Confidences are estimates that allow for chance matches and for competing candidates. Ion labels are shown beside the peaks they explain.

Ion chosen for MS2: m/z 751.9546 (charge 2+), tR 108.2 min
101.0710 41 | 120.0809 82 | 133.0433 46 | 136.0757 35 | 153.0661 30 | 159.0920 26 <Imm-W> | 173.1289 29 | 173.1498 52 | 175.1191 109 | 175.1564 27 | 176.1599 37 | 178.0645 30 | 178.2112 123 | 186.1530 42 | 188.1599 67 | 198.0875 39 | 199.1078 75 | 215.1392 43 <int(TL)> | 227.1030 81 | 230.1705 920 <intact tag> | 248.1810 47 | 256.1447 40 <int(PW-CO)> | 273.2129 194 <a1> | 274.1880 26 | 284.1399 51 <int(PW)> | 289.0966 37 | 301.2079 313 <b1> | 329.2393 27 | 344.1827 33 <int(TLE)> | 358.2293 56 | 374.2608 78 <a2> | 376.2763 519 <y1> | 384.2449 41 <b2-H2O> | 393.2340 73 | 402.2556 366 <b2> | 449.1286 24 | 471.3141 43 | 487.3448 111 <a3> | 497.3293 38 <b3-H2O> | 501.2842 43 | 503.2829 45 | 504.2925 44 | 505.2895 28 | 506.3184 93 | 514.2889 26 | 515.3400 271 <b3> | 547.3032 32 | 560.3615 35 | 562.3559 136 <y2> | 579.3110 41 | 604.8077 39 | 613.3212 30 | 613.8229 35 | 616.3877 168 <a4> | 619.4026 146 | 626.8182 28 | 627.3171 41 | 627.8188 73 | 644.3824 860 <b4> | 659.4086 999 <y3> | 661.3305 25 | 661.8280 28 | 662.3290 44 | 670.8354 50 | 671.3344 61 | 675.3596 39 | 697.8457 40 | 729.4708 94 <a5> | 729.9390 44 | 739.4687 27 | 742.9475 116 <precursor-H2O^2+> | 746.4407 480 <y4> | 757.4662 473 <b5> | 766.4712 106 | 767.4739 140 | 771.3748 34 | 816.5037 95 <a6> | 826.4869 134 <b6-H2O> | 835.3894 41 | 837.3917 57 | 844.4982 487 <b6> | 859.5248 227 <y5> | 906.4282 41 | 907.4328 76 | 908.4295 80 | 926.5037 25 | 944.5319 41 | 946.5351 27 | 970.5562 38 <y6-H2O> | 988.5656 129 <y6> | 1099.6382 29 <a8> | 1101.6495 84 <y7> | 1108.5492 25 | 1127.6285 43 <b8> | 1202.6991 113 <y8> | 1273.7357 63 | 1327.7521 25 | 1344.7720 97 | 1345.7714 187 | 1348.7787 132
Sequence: (+229.16)-ATLELSPWK(+229.16) (confidence 0.99)
Modified residues: a TMT 6/10/11-plex tag on the N-terminus and a TMT 6/10/11-plex tag on K9
Monoisotopic mass: 1501.8910 Da
Precursor error: +2.4 ppm
Matched intensity: 68%
Bonds covered: 8 of 8
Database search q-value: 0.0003
Protein match: Vitellogenin domain-containing protein (APOB, A0ABI7X5H2)

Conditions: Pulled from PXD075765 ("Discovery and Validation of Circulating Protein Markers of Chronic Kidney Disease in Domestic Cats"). Organism of origin: Felis catus. The enzyme used for digestion was trypsin. Analysis was carried out on Orbitrap Fusion Lumos.